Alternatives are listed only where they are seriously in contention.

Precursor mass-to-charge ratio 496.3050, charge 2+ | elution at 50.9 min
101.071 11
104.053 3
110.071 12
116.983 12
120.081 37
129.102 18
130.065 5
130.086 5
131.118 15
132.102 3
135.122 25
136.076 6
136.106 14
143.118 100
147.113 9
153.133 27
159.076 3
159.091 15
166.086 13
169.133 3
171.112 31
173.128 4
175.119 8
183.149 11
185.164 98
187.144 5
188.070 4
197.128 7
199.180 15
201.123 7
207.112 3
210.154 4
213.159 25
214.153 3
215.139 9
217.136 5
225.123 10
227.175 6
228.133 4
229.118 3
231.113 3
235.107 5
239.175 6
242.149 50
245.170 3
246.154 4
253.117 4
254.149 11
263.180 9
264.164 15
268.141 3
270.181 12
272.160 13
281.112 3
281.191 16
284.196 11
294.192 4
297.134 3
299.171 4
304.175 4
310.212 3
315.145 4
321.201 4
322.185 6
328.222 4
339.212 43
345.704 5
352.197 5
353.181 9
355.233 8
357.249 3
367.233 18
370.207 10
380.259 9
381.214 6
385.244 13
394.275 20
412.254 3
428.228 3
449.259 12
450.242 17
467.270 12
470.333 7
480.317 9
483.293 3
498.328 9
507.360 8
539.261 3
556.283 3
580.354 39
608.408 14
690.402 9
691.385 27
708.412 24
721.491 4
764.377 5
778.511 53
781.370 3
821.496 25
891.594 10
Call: GLLQLQWK(+6)
Confidence: 0.99
PTMs: a heavy SILAC label on K8; Molecular formula: C41[13C]6H76N12O11; Theoretical neutral mass: 990.5958 Da; Precursor mass error: -0.3 ppm; Matched intensity: 38%; Bonds covered: 6 of 7; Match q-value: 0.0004; Stretches of unproven order: G1-L2
Annotated peaks: 153.133 y1; 339.212 y2; 467.270 y3; 580.354 y4; 708.412 y5; 821.496 y6; 171.112 b2; 284.196 b3; 412.254 b4; 135.122 y1-H2O; 136.106 y1-NH3; 321.201 y2-H2O; 322.185 y2-NH3; 449.259 y3-H2O; 450.242 y3-NH3; 691.385 y5-NH3; 143.118 a2; 355.233 internal LLQ; 370.207 internal QLQ; 428.228 internal LQW; 483.293 internal LQLQ; 556.283 internal QLQW; 101.071 imm Q; 159.091 imm W

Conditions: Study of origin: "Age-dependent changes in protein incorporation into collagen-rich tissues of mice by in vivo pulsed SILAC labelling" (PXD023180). Origin (species): Mus musculus. Male mice were fed a heavy-lysine SILAC diet for 3-week pulses at different ages (weaning to 7 weeks, with or without a 3-week light chase; 12–15 weeks; 42–45 weeks). The study measured new protein incorporation into cartilage, bone, skin and plasma to follow proteome turnover during skeletal growth and ageing. Conditions of this sample: treatment: pulsed SILAC heavy lysine diet. Protein digestion was performed with trypsin. Precursors were fragmented using HCD.